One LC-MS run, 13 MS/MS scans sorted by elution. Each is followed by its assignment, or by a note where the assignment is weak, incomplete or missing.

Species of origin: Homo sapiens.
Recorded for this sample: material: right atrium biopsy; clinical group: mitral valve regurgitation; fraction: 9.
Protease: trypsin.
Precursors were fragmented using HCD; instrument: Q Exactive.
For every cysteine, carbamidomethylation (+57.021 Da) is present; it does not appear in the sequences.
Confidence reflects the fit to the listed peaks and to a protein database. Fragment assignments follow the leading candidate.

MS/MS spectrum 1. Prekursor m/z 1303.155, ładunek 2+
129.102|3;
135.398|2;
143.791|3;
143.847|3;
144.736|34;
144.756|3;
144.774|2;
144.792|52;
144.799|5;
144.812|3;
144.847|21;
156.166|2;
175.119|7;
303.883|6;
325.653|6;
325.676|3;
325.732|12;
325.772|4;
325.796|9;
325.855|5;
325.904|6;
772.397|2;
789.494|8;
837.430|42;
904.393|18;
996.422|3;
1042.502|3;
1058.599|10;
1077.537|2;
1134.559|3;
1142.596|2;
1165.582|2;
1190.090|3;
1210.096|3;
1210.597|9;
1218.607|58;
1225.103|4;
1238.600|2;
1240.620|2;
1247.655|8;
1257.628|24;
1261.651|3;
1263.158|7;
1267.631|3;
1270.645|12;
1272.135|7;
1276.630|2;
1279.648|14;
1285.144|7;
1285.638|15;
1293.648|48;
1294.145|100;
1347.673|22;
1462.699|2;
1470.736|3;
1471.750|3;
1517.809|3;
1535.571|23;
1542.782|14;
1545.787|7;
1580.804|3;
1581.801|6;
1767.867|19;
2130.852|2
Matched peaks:
175.119 y1+
837.430 y7+
1077.537 y22++
1134.559 y10+
1142.596 b13+
1190.090 y24++
1210.096 y25-NH3++
1210.597 y25-NH3++ isotope
1218.607 y25++
1257.628 b14+
1276.630 y12+
1293.648 prec-H2O++
1294.145 prec-NH3++
1347.673 y13+
1462.699 y14+
1470.736 b17+
1471.750 b17+ isotope
1767.867 b20+
Sequences that fit:
1. APGPQAGPGPGVRDAAAPAEPQAQHTR picked at isotope +1 (prob. 90%)
Precursor neutral mass: 2604.295 Da (M+1 peak)

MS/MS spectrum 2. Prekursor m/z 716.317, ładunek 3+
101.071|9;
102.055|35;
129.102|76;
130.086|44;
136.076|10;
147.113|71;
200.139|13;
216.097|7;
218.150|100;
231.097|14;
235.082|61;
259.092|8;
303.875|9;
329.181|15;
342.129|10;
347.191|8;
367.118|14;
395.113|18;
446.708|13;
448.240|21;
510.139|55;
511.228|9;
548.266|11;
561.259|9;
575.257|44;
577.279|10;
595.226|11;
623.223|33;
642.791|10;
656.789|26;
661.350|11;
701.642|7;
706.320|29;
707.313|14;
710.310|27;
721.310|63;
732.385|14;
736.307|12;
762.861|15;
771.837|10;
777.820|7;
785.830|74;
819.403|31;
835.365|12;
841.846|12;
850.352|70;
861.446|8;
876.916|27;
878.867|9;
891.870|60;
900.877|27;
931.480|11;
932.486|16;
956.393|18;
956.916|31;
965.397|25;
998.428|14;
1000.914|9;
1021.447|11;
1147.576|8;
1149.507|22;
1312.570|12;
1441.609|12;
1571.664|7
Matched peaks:
101.071 Q immonium
102.055 E immonium
129.102 y1-H2O+
130.086 y1-NH3+
136.076 Y immonium
147.113 y1+
200.139 y2-H2O+
218.150 y2+
231.097 ET internal
235.082 b2+
259.092 EE internal
329.181 y3-H2O+
347.191 y3+
367.118 a3+
395.113 b3+
446.708 b7++
448.240 y4+
510.139 b4+
511.228 b8++
575.257 b9++
577.279 y5+
595.226 a5+
623.223 b5+
656.789 b10++
706.320 y6+
710.310 prec-H2O+++
721.310 b11++
736.307 b6+
762.861 y12++
785.830 b12++
819.403 y13++
835.365 y7+
841.846 b13-NH3++
850.352 b13++
876.916 y14++
891.870 b14-H2O++
900.877 b14++
956.393 b15-H2O++
965.397 b15++
998.428 y8+
1000.914 b16++
1021.447 b8+
1149.507 b9+
1312.570 b10+
1441.609 b11+
Sequences that fit:
1. HD[Dehydrated]CDLLREQYEEETEAK (prob. 90%)
Precursor neutral mass: 2145.929 Da

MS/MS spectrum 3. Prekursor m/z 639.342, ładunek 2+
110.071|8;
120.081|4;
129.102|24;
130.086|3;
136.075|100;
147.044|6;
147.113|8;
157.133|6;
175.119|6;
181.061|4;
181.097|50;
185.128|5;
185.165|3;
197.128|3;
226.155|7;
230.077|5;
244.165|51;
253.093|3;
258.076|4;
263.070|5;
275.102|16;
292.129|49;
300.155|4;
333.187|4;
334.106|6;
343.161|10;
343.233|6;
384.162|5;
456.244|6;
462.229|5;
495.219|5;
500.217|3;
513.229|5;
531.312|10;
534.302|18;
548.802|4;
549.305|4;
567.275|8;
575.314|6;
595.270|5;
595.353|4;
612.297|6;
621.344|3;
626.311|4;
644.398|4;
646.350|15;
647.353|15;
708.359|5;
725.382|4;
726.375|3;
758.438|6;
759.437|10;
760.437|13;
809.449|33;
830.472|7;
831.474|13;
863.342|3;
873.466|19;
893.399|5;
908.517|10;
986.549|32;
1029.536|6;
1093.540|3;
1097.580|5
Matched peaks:
129.102 y1-H2O+
130.086 y1-NH3+
136.075 Y immonium
147.113 y1+
197.128 VP internal
226.155 y2-H2O+
230.077 N[Deamidated]N internal
244.165 y2+
275.102 b2-NH3+
292.129 b2+
343.161 IN[Deamidated]N internal
343.233 y3+
456.244 IN[Deamidated]NI internal
531.312 y5+
548.802 y10-H2O++
549.305 y10-H2O++ isotope
644.398 y6+
758.438 y7+
873.466 y8+
986.549 y9+
1097.580 y10-NH3+
Sequences that fit:
1. YQIN[Deamidated]NISTVPK (prob. 80%)
2. YQINN[Deamidated]ISTVPK (prob. 15%)
Precursor neutral mass: 1276.669 Da

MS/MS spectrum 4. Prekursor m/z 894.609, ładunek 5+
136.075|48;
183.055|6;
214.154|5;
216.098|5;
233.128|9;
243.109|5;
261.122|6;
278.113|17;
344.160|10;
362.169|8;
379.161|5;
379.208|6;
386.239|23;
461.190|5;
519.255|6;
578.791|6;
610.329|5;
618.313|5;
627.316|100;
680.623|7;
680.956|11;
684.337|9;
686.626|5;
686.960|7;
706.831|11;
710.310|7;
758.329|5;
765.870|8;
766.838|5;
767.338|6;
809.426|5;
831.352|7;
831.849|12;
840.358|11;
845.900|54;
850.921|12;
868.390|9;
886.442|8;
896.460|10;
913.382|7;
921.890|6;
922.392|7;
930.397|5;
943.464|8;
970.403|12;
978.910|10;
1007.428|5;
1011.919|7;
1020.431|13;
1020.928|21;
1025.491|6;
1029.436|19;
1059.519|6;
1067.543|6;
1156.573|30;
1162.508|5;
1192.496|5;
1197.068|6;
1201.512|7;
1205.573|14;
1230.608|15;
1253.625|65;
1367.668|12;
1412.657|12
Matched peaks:
136.075 Y immonium
214.154 a2+
216.098 NT internal
233.128 PY-CO internal
243.109 NAG internal
261.122 PY internal
278.113 YN internal
344.160 TPY-H2O internal
362.169 TPY internal
379.161 YNT internal
379.208 b3+
386.239 y4+
578.791 y11++
610.329 y6+
618.313 y12-H2O++
627.316 y12++
684.337 y13++
686.626 b17+++
686.960 b17+++ isotope
710.310 PYTYNA internal
758.329 b13-NH3++
765.870 y14++
766.838 b13++
767.338 b13++ isotope
809.426 y8+
831.352 b14-H2O++
831.849 b14-NH3++
840.358 b14++
850.921 y16++
886.442 y17++
896.460 y9+
913.382 b15-NH3++
921.890 b15++
922.392 b15++ isotope
943.464 y18++
970.403 b16-NH3++
978.910 b16++
1020.431 b17-H2O++
1020.928 b17-NH3++
1029.436 b17++
1059.519 y10+
1156.573 y11+
1197.068 y22-NH3++
1201.512 b20-NH3++
1205.573 y22++
1253.625 y12+
1367.668 y13+
Sequences that fit:
1. QIHMVHKPDDDTDM[Oxidation]YNTPYTYNAGLYNPPYSAQSHPAAK picked at isotope +2 (prob. 55%)
2. QIHM[Oxidation]VHKPDDDTDMYNTPYTYNAGLYNPPYSAQSHPAAK picked at isotope +2 (prob. 35%)
Precursor neutral mass: 4468.009 Da (M+2 peak)

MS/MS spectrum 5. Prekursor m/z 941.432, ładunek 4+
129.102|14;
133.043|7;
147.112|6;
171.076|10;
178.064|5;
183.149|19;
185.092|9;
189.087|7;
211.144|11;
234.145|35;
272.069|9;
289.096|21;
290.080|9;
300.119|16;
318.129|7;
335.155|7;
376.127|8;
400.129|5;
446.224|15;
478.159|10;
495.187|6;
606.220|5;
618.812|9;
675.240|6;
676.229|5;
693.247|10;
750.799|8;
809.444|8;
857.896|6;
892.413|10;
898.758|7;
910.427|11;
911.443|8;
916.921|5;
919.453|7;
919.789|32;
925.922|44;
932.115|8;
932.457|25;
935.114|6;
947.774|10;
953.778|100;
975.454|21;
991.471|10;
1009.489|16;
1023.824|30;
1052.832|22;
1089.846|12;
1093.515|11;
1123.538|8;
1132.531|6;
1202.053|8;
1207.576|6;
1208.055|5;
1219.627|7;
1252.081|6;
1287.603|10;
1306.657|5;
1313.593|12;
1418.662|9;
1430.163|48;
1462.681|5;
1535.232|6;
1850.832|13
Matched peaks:
129.102 y1-H2O+
133.043 C(cam) immonium
147.112 y1+
171.076 b2-H2O+
183.149 PL-CO internal
185.092 SP internal
189.087 b2+
211.144 PL internal
234.145 y2+
272.069 EC-H2O internal
289.096 CQ internal
290.080 EC internal
300.119 b3-H2O+
318.129 b3+
376.127 CQS internal
446.224 y4+
478.159 b4+
606.220 b5+
618.812 y11++
675.240 b6-H2O+
676.229 b6-NH3+
693.247 b6+
892.413 y25+++
916.921 y17-H2O++
925.922 y17++
953.778 y27+++
975.454 y18++
991.471 y28+++
1023.824 y29+++
1052.832 y30+++
1093.515 y20++
1123.538 y10+
1252.081 y23++
1287.603 y24++
1430.163 y27++
1462.681 y13-H2O+
1535.232 y29++
1850.832 y17+
Sequences that fit:
1. TSECQSPLPSTATSEHVVPSEGEDLGSERFTPDSK picked at isotope +1 (prob. 99%)
Precursor neutral mass: 3761.699 Da (M+1 peak)

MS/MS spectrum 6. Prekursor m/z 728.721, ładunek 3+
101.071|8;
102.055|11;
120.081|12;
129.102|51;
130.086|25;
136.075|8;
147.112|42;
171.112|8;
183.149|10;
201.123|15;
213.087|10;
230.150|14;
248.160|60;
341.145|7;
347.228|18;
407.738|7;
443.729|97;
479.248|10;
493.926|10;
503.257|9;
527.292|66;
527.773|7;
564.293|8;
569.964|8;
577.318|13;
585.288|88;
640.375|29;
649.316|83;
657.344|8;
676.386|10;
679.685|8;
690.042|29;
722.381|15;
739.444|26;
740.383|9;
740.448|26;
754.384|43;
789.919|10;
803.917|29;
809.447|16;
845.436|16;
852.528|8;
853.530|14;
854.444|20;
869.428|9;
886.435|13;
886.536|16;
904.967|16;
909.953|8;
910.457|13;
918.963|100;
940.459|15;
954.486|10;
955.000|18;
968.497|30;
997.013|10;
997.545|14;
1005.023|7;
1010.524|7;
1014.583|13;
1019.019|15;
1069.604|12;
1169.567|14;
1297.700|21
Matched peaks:
101.071 Q immonium
102.055 E immonium
120.081 F immonium
129.102 y1-H2O+
130.086 y1-NH3+
147.112 y1+
201.123 VT internal
213.087 PD internal
230.150 y2-H2O+
248.160 y2+
341.145 PDQ internal
347.228 y3+
443.729 b7++
479.248 b8++
527.773 b9++
577.318 y5+
585.288 b10++
649.316 b11++
657.344 b5-NH3+
676.386 y6+
690.042 y18+++
722.381 prec-H2O+++
754.384 b13++
803.917 b14++
845.436 b15-H2O++
854.444 b15++
869.428 b7-NH3+
909.953 b16-H2O++
910.457 b16-NH3++
918.963 b16++
940.459 b8-NH3+
968.497 b17++
997.545 y9-NH3+
1014.583 y9+
1019.019 b18++
1169.567 b10+
1297.700 y12+
Sequences that fit:
1. DRFRVPDAPDQPIVTEVTK picked at isotope +1 (prob. 99%)
Precursor neutral mass: 2183.141 Da (M+1 peak)

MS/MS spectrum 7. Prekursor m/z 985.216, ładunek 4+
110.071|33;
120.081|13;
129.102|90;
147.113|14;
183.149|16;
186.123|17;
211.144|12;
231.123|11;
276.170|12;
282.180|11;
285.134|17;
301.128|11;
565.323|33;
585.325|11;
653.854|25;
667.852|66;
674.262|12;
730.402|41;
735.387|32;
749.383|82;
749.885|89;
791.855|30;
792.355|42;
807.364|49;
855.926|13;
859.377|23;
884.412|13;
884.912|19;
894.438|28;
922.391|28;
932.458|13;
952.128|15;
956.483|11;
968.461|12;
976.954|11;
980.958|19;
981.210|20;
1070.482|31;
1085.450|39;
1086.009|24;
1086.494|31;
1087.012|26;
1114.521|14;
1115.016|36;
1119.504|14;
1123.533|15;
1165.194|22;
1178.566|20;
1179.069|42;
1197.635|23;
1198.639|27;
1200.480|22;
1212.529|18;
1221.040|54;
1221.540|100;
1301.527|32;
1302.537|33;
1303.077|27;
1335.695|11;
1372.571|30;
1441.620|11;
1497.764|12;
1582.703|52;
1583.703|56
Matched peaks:
110.071 H immonium
120.081 F immonium
129.102 y1-H2O+
147.113 y1+
183.149 PL-CO internal
186.123 GK internal
211.144 PL internal
276.170 FK internal
282.180 PLA internal
285.134 HF internal
301.128 HY internal
565.323 b5-H2O+
667.852 b12++
730.402 b6+
749.383 b13++
749.885 b13++ isotope
791.855 y14++
792.355 y14++ isotope
807.364 y7+
884.412 y16++
884.912 y16++ isotope
922.391 y8+
980.958 prec-NH3++++
981.210 prec-NH3++++ isotope
1085.450 y9+
1086.009 b20++
1114.521 b21++
1115.016 b21++ isotope
1178.566 b22++
1179.069 b22++ isotope
1197.635 b11+
1198.639 b11+ isotope
1200.480 y10+
1212.529 y23-NH3++
1221.040 y23++
1221.540 y23++ isotope
1301.527 y11+
1302.537 y11+ isotope
1372.571 y12+
1497.764 b13+
1582.703 y14+
1583.703 y14+ isotope
Sequences that fit:
1. LGFKHFPEAGIHYPDSTTGDGKPLATDYN[Deamidated]GNCSLEK (prob. 90%)
Precursor neutral mass: 3936.835 Da

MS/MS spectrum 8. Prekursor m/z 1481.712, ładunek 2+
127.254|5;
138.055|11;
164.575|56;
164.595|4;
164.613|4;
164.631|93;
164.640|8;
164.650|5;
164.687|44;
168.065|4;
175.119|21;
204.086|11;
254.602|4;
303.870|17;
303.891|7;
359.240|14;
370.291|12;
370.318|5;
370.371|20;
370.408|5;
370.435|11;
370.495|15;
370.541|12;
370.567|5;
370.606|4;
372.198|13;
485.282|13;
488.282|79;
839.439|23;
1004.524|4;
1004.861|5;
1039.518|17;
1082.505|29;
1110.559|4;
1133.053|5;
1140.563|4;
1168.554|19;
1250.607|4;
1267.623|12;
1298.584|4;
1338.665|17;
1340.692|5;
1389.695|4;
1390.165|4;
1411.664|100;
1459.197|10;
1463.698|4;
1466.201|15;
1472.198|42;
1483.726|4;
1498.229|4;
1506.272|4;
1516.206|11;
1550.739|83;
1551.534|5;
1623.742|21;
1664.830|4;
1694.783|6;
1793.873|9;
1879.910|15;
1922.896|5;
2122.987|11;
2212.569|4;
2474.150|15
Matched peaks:
175.119 y1+
359.240 y3+
372.198 b3+
485.282 b4+
488.282 y4+
839.439 b7+
1039.518 b9+
1082.505 y10+
1140.563 a10+
1168.554 b10+
1250.607 b11-NH3+
1267.623 b11+
1298.584 y12+
1338.665 b12+
1411.664 y13+
1472.198 prec-H2O++
1550.739 b14+
1623.742 y15+
1694.783 y16+
1793.873 y17+
1879.910 b17+
1922.896 y18+
2122.987 y20+
2474.150 b23+
Sequences that fit:
1. SQRLPQEAEEVAPDLSEGYSTADELAR picked at isotope +1 (prob. 99%)
Precursor neutral mass: 2961.409 Da (M+1 peak)

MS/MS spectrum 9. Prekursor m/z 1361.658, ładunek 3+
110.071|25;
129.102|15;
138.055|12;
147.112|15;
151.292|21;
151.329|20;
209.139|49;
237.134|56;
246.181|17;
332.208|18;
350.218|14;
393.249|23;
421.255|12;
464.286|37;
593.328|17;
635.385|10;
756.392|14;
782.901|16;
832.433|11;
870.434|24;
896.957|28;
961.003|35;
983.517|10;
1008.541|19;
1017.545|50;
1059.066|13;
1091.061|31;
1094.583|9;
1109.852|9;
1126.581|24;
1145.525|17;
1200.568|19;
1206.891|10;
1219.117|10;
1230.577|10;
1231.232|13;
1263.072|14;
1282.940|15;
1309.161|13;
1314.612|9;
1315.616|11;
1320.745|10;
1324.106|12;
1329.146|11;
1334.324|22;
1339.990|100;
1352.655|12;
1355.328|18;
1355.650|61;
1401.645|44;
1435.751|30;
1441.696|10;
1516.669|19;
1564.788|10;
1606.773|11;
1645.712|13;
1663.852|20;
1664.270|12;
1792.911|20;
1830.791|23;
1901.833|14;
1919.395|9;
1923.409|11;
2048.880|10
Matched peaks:
110.071 H immonium
129.102 y1-H2O+
147.112 y1+
209.139 a2+
237.134 b2+
246.181 y2+
332.208 b3-H2O+
350.218 b3+
393.249 y3+
421.255 b4+
464.286 y4+
593.328 y5+
635.385 b6+
756.392 y6+
782.901 b14++
832.433 b15++
870.434 y7+
896.957 b16++
961.003 b17++
983.517 y8+
1008.541 b18-H2O++
1017.545 b18++
1091.061 b19++
1126.581 b20++
1145.525 y20++
1200.568 y10+
1219.117 b22++
1314.612 y11+
1315.616 y11+ isotope
1324.106 y23++
1339.990 prec-CH4SO+++
1355.650 prec-NH3+++
1401.645 y12+
1435.751 b13+
1441.696 b26++
1516.669 y13+
1564.788 b14+
1606.773 b29++
1645.712 y14+
1663.852 b15+
1792.911 b16+
1830.791 y16+
1901.833 y17+
1923.409 y34++
2048.880 y18+
Sequences that fit:
1. HVLATLGERLTEDEVEKLM[Oxidation]AGQEDSNGCINYEAFVK picked at isotope +1 (prob. 99%)
Precursor neutral mass: 4081.952 Da (M+1 peak)

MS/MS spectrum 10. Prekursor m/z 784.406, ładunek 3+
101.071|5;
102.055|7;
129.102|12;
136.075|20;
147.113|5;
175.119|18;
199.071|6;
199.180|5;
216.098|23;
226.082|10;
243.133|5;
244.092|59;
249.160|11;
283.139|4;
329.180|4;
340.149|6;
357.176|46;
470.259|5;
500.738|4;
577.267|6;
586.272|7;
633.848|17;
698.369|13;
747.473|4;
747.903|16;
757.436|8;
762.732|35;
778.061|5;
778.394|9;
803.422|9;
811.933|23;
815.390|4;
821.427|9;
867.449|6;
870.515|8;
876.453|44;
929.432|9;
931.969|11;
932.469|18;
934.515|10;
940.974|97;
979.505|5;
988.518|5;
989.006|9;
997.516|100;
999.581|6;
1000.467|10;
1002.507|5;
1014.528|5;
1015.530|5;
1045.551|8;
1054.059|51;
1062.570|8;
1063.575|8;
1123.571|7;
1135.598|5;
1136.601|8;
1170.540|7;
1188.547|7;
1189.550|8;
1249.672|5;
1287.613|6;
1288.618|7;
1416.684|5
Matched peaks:
101.071 Q immonium
102.055 E immonium
175.119 y1+
216.098 a2+
226.082 b2-H2O+
243.133 EL internal
244.092 b2+
329.180 a3+
340.149 b3-NH3+
357.176 b3+
470.259 b4+
633.848 y10++
698.369 y11++
747.903 y12++
778.061 prec-H2O+++
778.394 prec-NH3+++
803.422 y13-NH3++
811.933 y13++
867.449 y14-H2O++
876.453 y14++
931.969 y15-H2O++
932.469 y15-NH3++
940.974 y15++
988.518 y16-H2O++
989.006 y16-NH3++
997.516 y16++
1045.551 y17-NH3++
1054.059 y17++
1249.672 y10-NH3+
Sequences that fit:
1. NELLEEQVEHIREEVSQLR picked at isotope +1 (prob. 99%)
Precursor neutral mass: 2350.196 Da (M+1 peak)

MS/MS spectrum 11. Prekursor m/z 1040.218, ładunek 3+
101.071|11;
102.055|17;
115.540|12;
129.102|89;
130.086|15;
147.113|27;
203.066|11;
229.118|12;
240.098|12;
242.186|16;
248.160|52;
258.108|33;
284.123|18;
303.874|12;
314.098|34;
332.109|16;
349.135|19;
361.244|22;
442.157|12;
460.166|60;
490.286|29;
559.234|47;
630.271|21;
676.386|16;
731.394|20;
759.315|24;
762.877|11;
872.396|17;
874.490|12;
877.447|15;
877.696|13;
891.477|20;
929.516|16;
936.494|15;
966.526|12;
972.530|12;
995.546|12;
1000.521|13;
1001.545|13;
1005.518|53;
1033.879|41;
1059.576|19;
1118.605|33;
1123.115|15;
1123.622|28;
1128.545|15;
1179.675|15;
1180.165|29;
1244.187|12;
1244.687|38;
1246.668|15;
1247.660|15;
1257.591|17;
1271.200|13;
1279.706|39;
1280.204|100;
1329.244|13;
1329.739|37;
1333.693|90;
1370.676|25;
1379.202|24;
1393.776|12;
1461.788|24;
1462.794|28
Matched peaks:
101.071 Q immonium
102.055 E immonium
129.102 y1-H2O+
130.086 y1-NH3+
147.113 y1+
203.066 b2+
229.118 VE internal
240.098 EQ-H2O internal
242.186 LK internal
248.160 y2+
258.108 EQ internal
314.098 b3-H2O+
332.109 b3+
361.244 y3+
442.157 b4-H2O+
460.166 b4+
490.286 y4+
559.234 b5+
630.271 b6+
676.386 y6+
731.394 y13++
759.315 b7+
762.877 b14-H2O++
872.396 b8+
891.477 y8+
1005.518 y9+
1033.879 prec-NH3+++
1118.605 y10+
1123.115 y20++
1123.622 y20++ isotope
1128.545 b10+
1244.187 y22++
1244.687 y22++ isotope
1246.668 y11+
1257.591 b11+
1271.200 y23-NH3++
1279.706 y23++
1280.204 y23++ isotope
1329.244 y24++
1329.739 y24++ isotope
1333.693 y12+
1370.676 b12+
1461.788 y13+
1462.794 y13+ isotope
Sequences that fit:
1. DSEQVAELKQELATLKSQLNSQSVEITK picked at isotope +2 (prob. 99%)
Precursor neutral mass: 3117.632 Da (M+2 peak)

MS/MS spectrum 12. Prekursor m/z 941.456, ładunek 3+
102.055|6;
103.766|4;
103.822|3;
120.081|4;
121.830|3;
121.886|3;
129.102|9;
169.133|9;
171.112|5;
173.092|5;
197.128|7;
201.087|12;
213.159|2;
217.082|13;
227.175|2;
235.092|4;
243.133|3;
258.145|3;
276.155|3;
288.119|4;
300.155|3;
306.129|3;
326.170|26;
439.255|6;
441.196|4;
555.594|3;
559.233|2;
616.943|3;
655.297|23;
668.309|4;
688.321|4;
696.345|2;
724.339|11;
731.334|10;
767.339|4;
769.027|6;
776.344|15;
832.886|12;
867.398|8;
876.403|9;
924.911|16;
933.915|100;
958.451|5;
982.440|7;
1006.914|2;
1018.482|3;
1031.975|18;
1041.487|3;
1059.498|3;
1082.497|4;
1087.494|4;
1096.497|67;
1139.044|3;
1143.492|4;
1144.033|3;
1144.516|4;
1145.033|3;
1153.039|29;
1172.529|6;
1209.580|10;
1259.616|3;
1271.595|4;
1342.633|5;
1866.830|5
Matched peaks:
102.055 E immonium
120.081 F immonium
169.133 VP-CO internal
171.112 VA internal
173.092 AE-CO internal
197.128 VP internal
201.087 AE internal
213.159 LV internal
217.082 y2-H2O+
227.175 LL internal
235.092 y2+
243.133 EL internal
288.119 y3-H2O+
300.155 VAE internal
306.129 y3+
326.170 PVE internal
439.255 PVEL internal
441.196 DPVE internal
668.309 b10++
696.345 a5+
724.339 b5+
767.339 b12-H2O++
776.344 b12++
832.886 b13++
867.398 b14-H2O++
876.403 b14++
924.911 b15-H2O++
933.915 b15++
958.451 b7+
982.440 b16++
1031.975 b17++
1041.487 b8-H2O+
1059.498 b8+
1087.494 b18-H2O++
1096.497 b18++
1144.033 b19-H2O++
1144.516 b19-NH3++
1153.039 b19++
1209.580 b20++
1866.830 b15+
Sequences that fit:
1. YRSW[Dioxidation]VPHTFESELSDPVELLVAES (prob. 85%)
Precursor neutral mass: 2821.346 Da

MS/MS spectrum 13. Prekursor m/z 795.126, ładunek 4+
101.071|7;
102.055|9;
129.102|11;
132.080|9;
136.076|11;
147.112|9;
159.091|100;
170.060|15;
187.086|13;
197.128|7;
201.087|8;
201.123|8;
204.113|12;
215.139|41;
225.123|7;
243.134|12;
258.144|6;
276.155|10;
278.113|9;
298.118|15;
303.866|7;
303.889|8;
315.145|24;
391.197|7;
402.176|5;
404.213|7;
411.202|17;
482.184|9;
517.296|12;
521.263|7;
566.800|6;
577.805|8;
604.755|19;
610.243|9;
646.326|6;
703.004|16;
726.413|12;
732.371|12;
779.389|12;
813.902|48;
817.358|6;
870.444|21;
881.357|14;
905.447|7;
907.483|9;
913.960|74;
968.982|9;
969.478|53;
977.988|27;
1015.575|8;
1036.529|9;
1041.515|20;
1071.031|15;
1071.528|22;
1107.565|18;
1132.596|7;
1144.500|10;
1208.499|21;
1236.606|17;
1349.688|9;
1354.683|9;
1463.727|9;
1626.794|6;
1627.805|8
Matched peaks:
101.071 Q immonium
102.055 E immonium
482.184 y3+
521.263 b10++
577.805 b11++
604.755 y10++
610.243 y4+
726.413 b7+
817.358 y7-CH4SO+
881.357 y7+
1041.515 b10+
1144.500 y10-CH4SO+
1208.499 y10+
1354.683 b13+
Sequences that fit:
1. KNLAEAVAEDLAEVLGSEEPTEGDVQCM[Oxidation]R picked at isotope +1 (prob. 90%)
Precursor neutral mass: 3176.475 Da (M+1 peak)